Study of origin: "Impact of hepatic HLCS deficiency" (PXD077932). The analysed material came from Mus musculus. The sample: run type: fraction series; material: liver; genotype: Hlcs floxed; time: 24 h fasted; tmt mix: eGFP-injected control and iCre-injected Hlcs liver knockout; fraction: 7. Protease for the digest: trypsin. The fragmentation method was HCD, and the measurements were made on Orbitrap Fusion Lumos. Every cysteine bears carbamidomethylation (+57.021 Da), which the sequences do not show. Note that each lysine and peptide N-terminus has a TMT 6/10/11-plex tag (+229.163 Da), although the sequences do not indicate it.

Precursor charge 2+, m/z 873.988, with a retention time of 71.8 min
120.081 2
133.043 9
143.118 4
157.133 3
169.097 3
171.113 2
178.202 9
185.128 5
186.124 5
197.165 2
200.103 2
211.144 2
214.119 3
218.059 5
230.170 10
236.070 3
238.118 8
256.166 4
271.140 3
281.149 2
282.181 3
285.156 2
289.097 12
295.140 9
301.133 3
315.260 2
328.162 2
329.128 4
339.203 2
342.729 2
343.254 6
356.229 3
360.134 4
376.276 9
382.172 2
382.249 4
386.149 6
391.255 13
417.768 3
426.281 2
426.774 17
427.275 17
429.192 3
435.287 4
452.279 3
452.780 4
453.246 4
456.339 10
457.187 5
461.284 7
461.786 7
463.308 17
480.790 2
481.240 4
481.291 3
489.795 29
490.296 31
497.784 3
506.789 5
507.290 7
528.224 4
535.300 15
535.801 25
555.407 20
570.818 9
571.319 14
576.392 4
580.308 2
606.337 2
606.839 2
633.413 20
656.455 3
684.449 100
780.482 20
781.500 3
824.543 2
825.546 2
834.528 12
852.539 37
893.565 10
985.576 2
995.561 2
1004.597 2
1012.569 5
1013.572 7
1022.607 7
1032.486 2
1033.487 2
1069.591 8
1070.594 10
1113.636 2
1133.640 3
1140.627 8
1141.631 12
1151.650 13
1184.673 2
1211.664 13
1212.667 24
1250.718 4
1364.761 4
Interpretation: ILVEPACGAALAAVY - almost certain, 99%
Calculated monoisotopic mass: 1745.9589 Da
Matched intensity: 38%
Bond coverage: 11 of 14
From protein: L-serine dehydratase/L-threonine deaminase (Sds, Q8VBT2)
Residues: 264-278
Species: Mus musculus
Neutral mass: 1745.961 Da
Peak identities: b4 684.449, b6 852.539, b3 555.407, b10 1211.664, internal-ACG 289.097, b6-H2O 834.528, b8 isotope 1070.594, b2 456.339, tag ion 230.170, imm(C(cam)) 133.043, b8 1069.591, b9 1140.627, b1 343.254, internal-PACG 386.149, internal-PACGA 457.187, b7 1012.569, internal-PACGAA 528.224, internal-AAL 256.166, internal-PAC 329.128, internal-ACGA 360.134, b5 781.500, a4 656.455, a1 315.260, y2 281.149, a6 824.543, internal-GAA 200.103